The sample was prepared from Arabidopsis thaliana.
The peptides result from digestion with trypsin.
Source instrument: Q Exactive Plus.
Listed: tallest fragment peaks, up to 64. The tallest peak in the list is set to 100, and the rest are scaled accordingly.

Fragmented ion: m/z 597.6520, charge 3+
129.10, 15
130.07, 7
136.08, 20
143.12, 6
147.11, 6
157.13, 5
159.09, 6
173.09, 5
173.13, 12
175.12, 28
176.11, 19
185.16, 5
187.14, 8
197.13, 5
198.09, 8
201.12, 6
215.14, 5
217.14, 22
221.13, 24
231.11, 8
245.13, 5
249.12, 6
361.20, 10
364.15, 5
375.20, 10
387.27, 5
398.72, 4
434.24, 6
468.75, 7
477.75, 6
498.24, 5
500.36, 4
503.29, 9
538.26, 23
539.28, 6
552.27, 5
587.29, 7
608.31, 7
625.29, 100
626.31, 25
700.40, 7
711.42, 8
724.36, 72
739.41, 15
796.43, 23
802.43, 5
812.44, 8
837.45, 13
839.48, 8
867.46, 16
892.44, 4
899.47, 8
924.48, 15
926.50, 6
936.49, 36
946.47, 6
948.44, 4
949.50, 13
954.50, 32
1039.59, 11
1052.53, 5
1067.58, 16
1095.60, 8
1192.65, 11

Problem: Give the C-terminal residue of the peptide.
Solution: R, that is, arginine.

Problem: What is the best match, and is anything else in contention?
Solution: GVRPESIGASLVSYAER
Probability correct: 0.99
Also possible: none close

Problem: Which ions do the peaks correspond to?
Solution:
a2	129.10
immonium Y	136.08
internal-SI-CO	173.13
y1	175.12
internal-SI	201.12
b7-H2O^2	361.20
internal-YAE	364.15
y3	375.20
b8^2	398.72
b9^2	434.24
b10-H2O^2	468.75
b10^2	477.75
y4	538.26
b6-H2O	608.31
y5	625.29
a7	711.42
y6	724.36
b7	739.41
b8	796.43
y7	837.45
b9	867.46
y8	924.48
b10-H2O	936.49
b10	954.50
a11	1039.59
y10	1052.53
b11	1067.58

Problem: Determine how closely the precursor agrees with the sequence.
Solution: From the calculated m/z, 597.6514, an error of +1.1 ppm follows.